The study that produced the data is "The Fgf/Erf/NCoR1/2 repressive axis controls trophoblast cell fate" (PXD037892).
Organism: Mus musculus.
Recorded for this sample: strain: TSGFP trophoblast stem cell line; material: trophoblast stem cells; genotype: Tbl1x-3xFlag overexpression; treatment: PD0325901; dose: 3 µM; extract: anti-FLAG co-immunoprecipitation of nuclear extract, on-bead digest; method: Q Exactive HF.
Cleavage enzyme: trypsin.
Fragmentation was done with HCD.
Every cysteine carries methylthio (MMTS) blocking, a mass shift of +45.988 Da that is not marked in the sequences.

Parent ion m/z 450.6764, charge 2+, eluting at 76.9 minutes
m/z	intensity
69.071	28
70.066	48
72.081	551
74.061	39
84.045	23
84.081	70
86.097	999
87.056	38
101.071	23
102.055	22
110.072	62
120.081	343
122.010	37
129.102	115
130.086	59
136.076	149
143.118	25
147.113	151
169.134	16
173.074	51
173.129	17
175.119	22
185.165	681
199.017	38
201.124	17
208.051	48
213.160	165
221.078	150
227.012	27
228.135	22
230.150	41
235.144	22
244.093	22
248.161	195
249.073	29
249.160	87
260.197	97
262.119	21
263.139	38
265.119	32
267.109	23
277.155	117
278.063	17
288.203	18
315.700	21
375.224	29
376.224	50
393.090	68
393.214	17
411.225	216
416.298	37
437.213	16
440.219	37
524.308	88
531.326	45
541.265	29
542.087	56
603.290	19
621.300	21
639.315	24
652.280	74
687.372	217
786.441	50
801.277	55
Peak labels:
- imm. V, 72.081
- imm. Q-17, 84.045
- imm. K-17, 84.081
- imm. L/I, 86.097
- imm. Q, 101.071
- y1-18, 129.102
- y1-17, 130.086
- y1, 147.113
- a2, 221.078
- b2, 249.073
- y2, 260.197
- y3, 375.224
- internal-CQD, 393.090
- internal-CCQD, 542.087
- y5, 652.280
- y6, 801.277
ID: VCCQDIK, near certain
Mods: only the fixed ones
Monoisotopic mass: 899.3373 Da
Precursor mass error: +1.0 ppm
Intensity explained: 43%
Backbone bonds with an ion: 5 of 6
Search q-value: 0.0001
From protein: pre-rRNA 2'-O-ribose RNA methyltransferase FTSJ3 (Ftsj3, Q9DBE9)
Location: 292-298
Protein's organism: Mus musculus